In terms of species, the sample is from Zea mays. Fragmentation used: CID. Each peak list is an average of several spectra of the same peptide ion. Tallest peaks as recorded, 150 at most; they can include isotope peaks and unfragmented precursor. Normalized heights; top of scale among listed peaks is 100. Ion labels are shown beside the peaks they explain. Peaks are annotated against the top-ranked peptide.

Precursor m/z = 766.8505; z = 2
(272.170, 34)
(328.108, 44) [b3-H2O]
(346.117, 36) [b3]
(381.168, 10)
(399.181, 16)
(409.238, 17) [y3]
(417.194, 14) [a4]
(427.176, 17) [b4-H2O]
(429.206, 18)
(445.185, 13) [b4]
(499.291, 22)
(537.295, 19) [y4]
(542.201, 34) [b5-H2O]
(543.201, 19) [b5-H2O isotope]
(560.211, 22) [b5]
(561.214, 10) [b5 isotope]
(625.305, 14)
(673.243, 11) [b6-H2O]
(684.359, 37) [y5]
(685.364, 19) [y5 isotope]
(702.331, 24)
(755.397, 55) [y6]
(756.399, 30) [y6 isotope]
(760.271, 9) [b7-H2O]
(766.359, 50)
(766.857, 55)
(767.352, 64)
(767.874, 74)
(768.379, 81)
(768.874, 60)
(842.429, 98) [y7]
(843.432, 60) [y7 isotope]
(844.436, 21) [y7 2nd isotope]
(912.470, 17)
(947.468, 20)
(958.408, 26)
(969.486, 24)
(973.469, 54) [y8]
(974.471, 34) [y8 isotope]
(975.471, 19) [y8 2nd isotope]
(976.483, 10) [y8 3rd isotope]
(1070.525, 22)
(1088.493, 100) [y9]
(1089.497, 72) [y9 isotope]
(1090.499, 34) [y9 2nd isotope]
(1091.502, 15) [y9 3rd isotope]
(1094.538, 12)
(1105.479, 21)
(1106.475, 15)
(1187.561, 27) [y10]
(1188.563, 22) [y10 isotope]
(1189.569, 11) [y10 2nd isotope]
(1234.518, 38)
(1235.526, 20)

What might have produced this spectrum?
ESEVDMSAFQYVK
Certainty: 99%

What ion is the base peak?
For m/z 1088.493, the assignment is y9: the last 9 residues (DMSAFQYVK), charge 1+.

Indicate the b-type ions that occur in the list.
b3, b4 and b5.